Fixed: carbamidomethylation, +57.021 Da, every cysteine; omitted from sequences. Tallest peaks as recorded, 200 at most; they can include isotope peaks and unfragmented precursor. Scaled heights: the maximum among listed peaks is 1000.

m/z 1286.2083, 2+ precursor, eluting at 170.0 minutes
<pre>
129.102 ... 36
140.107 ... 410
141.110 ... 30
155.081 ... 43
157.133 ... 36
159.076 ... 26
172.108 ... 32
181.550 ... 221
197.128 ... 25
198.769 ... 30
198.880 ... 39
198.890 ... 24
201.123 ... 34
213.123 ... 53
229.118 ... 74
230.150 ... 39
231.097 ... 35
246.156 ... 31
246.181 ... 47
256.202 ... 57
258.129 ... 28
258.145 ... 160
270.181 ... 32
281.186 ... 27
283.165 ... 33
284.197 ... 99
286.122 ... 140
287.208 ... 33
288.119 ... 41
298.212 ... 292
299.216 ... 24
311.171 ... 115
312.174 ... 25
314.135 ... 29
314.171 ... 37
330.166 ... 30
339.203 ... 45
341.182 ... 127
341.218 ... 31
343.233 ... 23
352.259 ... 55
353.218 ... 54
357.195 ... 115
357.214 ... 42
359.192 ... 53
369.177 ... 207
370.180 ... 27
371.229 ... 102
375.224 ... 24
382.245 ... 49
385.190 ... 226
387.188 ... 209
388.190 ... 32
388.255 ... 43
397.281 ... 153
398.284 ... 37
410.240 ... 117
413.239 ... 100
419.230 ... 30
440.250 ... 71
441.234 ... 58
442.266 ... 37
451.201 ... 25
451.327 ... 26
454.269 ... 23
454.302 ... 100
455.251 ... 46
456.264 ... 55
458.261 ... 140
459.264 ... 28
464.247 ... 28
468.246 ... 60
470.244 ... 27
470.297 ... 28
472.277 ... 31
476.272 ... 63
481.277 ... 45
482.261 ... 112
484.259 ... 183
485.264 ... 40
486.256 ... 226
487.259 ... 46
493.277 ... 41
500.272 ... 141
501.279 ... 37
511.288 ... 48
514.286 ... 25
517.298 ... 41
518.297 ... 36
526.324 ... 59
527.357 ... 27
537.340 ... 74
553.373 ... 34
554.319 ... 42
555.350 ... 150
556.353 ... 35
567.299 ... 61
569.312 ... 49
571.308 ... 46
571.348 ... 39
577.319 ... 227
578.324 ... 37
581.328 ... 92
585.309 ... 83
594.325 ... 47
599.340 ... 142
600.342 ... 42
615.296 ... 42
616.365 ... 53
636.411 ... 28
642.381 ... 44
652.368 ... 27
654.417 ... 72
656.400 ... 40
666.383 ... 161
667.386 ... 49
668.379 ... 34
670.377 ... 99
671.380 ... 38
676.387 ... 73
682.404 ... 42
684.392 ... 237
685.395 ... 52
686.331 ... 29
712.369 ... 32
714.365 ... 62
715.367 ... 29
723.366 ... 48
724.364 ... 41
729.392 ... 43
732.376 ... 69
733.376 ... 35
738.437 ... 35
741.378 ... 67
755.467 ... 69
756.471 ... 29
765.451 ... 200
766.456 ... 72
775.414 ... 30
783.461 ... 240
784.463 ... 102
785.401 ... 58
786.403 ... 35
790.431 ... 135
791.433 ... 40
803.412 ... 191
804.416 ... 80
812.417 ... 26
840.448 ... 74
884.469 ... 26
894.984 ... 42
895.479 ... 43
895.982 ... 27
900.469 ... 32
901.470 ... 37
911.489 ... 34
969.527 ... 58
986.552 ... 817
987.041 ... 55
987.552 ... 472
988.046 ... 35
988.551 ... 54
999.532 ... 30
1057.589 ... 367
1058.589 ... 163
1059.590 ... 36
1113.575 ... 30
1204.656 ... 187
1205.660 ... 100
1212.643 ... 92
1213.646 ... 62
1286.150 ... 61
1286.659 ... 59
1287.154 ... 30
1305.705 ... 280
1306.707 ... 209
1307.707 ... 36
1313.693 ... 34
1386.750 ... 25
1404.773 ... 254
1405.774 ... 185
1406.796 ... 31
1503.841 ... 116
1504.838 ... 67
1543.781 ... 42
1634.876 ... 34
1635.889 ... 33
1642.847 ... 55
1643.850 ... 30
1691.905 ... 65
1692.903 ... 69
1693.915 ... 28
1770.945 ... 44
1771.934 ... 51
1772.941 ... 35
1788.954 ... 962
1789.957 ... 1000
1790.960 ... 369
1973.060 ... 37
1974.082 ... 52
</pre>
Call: VETGVLK[+56.0262]PGMVVTFAPVNVTTEVK (0.90)
Modifications: propionylation on K7 | Elemental formula: C117H195N27O35S | Error: -0.4 ppm | Matched intensity: 65% | Bond coverage: 20 of 23 | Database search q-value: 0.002 | Precursor neutral mass: 2570.402 Da | Residues the ladder does not order: V1-E2, P16-V17, V23-K24
Ions assigned:
129.102 y1-H2O+
155.081 PG internal
159.076 TG internal
197.128 PV internal
201.123 a2+
229.118 b2+
231.097 ET internal
246.181 y2+
258.145 TGV internal
270.181 GVL internal
286.122 PGM internal
288.119 ETG internal
298.212 LK[+56.0262] internal
299.216 LK[+56.0262] internal isotope
311.171 PVN internal
312.174 PVN internal isotope
330.166 b3+
339.203 K[+56.0262]PG internal
357.214 y3-H2O+
359.192 a4+
369.177 b4-H2O+
370.180 b4-H2O+ isotope
371.229 TGVL internal
375.224 y3+
385.190 PGMV internal
387.188 b4+
388.190 b4+ isotope
397.281 VLK[+56.0262] internal
398.284 VLK[+56.0262] internal isotope
410.240 PVNV internal
419.230 VTFA internal
454.302 GVLK[+56.0262] internal
458.261 y4-H2O+
459.264 y4-H2O+ isotope
468.246 b5-H2O+
470.244 K[+56.0262]PGM internal
476.272 y4+
484.259 PGMVV internal
485.264 PGMVV internal isotope
486.256 b5+
487.259 b5+ isotope
511.288 PVNVT internal
571.348 a6+
577.319 y5+
578.324 y5+ isotope
581.328 b6-H2O+
585.309 PGMVVT internal
599.340 b6+
600.342 b6+ isotope
676.387 y6+
755.467 a7+
756.471 a7+ isotope
765.451 b7-H2O+
766.456 b7-H2O+ isotope
783.461 b7+
784.463 b7+ isotope
790.431 y7+
791.433 y7+ isotope
894.984 y17++
895.479 y17++ isotope
895.982 y17++ 2nd isotope
969.527 y9-NH3+
986.552 y9+
987.041 y18++
987.552 y9+ isotope
988.551 y9+ 2nd isotope
1057.589 y10+
1058.589 y10+ isotope
1059.590 y10+ 2nd isotope
1204.656 y11+
1205.660 y11+ isotope
1305.705 y12+
1306.707 y12+ isotope
1307.707 y12+ 2nd isotope
1404.773 y13+
1405.774 y13+ isotope
1503.841 y14+
1504.838 y14+ isotope
1634.876 y15+
1635.889 y15+ isotope
1691.905 y16+
1692.903 y16+ isotope
1693.915 y16+ 2nd isotope
1770.945 y17-H2O+
1771.934 y17-H2O+ isotope
1772.941 y17-H2O+ 2nd isotope
1788.954 y17+
1789.957 y17+ isotope
1790.960 y17+ 2nd isotope
1973.060 y18+

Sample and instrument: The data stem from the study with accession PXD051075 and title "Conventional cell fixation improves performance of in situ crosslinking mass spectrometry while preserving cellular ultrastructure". The study covers Escherichia coli and Homo sapiens. Proteolytic enzyme: trypsin. Setup: Orbitrap Eclipse, HCD.